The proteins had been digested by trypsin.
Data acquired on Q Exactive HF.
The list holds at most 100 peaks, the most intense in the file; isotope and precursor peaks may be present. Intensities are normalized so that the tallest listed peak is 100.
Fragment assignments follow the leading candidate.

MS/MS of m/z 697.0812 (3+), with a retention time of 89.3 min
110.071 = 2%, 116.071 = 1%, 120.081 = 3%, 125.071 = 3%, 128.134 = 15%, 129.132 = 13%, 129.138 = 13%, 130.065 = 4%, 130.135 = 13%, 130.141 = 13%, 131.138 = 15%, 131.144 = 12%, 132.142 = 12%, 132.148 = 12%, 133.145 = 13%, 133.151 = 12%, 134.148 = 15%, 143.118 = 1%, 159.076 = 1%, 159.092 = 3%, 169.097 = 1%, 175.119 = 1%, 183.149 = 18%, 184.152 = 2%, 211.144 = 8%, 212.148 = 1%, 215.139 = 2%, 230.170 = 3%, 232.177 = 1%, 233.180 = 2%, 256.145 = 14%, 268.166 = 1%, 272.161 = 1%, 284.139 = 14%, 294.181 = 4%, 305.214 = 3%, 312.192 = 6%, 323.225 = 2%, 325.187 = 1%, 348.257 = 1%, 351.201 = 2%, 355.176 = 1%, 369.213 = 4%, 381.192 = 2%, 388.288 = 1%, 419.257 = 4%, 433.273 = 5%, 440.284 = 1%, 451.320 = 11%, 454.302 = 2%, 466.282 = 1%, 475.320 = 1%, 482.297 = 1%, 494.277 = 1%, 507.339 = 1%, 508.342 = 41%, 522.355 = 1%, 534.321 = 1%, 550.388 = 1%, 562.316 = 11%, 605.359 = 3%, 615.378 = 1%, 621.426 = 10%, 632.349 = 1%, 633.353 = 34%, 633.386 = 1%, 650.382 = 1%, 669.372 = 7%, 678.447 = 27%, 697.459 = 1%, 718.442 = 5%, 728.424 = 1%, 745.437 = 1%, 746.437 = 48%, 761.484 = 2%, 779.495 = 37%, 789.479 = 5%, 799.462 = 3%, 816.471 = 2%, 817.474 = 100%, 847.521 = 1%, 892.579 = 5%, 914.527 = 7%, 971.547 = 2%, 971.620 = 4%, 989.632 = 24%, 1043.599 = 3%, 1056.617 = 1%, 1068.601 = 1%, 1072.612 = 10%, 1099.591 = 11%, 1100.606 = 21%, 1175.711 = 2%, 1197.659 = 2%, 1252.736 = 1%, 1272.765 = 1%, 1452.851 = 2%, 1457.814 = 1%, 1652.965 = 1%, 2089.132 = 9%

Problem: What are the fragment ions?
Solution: {"451.320": "y1+", "508.342": "y2+", "621.426": "y3+", "678.447": "y4+", "779.495": "y5+", "892.579": "y6+", "989.632": "y7+", "1175.711": "y8+", "1272.765": "y9+", "433.273": "b1+", "562.316": "b2+", "633.353": "b3+", "746.437": "b4+", "817.474": "b5+", "914.527": "b6+", "1100.606": "b7+", "1197.659": "b8+", "761.484": "y5-H2O+", "971.620": "y7-H2O+", "728.424": "b4-H2O+", "799.462": "b5-H2O+", "534.321": "a2+", "605.359": "a3+", "718.442": "a4+", "789.479": "a5+", "1072.612": "a7+", "159.076": "TG internal", "169.097": "AP internal", "183.149": "PI-CO internal", "211.144": "PI internal", "215.139": "IT internal", "256.145": "PW-CO internal", "272.161": "ITG internal", "284.139": "PW internal", "294.181": "PIT-H2O internal", "312.192": "PIT internal", "355.176": "APW internal", "369.213": "PITG internal", "381.192": "PWP internal", "482.297": "PITGL internal", "494.277": "PWPI internal", "159.092": "immonium W", "305.214": "tag ion", "128.134": "reporter", "129.132": "reporter", "129.138": "reporter", "130.135": "reporter", "130.141": "reporter", "131.138": "reporter", "131.144": "reporter", "132.142": "reporter", "132.148": "reporter", "133.145": "reporter", "133.151": "reporter", "134.148": "reporter", "184.152": "PI-CO internal isotope", "212.148": "PI internal isotope"}

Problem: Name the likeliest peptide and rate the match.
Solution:
#1 (tmtpro)-QEALAPWPITGLGK(tmtpro) [very high]

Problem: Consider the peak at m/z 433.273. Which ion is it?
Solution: Peak at m/z 433.273, assigned b1+: the first residue (Q), charge 1+.

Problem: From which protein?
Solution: Transmembrane protein 245 (Tmem245, D3ZXD8), residues 416 to 429 (other genes whose proteins hold it: 1).